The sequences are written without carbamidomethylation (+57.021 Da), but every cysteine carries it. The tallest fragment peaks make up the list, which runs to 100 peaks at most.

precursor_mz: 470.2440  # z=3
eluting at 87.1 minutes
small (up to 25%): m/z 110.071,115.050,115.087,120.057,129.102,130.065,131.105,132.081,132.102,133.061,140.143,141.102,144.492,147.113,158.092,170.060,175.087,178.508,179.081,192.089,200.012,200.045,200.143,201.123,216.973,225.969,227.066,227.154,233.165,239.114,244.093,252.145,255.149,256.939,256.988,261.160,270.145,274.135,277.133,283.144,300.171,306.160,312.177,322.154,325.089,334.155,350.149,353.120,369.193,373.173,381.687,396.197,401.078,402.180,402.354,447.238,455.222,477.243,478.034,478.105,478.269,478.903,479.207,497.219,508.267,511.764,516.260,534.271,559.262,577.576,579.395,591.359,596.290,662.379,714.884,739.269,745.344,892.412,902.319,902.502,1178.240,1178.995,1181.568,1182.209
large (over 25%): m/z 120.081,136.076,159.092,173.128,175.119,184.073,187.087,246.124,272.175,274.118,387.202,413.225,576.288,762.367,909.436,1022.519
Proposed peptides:
1) ISWLFWYTHR (99%)
PTMs: none
Elemental formula: C71H93N17O14
Calculated mass: 1407.7088 Da
Mass error: +1.0 ppm
Cleavages seen: 8 of 9
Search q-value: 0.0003
Source protein: Predicted mRNA cap-binding protein related to eIF-4E (A0A0F7SND5)
Residues: 61-70
Species: Phaffia rhodozyma
Stretches of unproven order: I1-S2
Explained peaks:
| m/z | ion |
|---|---|
| 110.071 | immonium H |
| 120.081 | immonium F |
| 136.076 | immonium Y |
| 158.092 | y1-NH3 |
| 159.092 | immonium W |
| 173.128 | a2 |
| 175.119 | y1 |
| 201.123 | b2 |
| 233.165 | int. LF-CO |
| 239.114 | int. TH |
| 246.124 | int. SW-CO |
| 261.160 | int. LF |
| 272.175 | int. WL-CO |
| 274.118 | int. SW |
| 300.171 | int. WL |
| 306.160 | int. FW-CO |
| 312.177 | y2 |
| 322.154 | int. WY-CO |
| 334.155 | int. FW |
| 350.149 | int. WY |
| 369.193 | b3-H2O |
| 373.173 | y5-NH3²⁺ |
| 381.687 | y5²⁺ |
| 387.202 | b3 |
| 396.197 | y3-NH3 |
| 402.180 | int. YTH |
| 413.225 | y3 |
| 447.238 | int. WLF |
| 455.222 | y6²⁺ |
| 497.219 | int. FWY |
| 511.764 | y7²⁺ |
| 534.271 | int. SWLF |
| 559.262 | y4-NH3 |
| 576.288 | y4 |
| 596.290 | y8-NH3²⁺ |
| 745.344 | y5-NH3 |
| 762.367 | y5 |
| 892.412 | y6-NH3 |
| 909.436 | y6 |
| 1022.519 | y7 |

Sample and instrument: Organism(s): Phaffia rhodozyma. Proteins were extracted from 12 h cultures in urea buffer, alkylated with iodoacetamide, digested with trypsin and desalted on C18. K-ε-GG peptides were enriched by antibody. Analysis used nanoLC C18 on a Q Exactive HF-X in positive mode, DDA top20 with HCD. Sample details: strain: CBS 6938; material: cells; time: 12 h culture; extract: K-ε-GG ubiquitin remnant peptide enrichment. The protein sample was treated with trypsin for digestion. The instrument in this experiment was Q Exactive HF-X; ions were fragmented by HCD.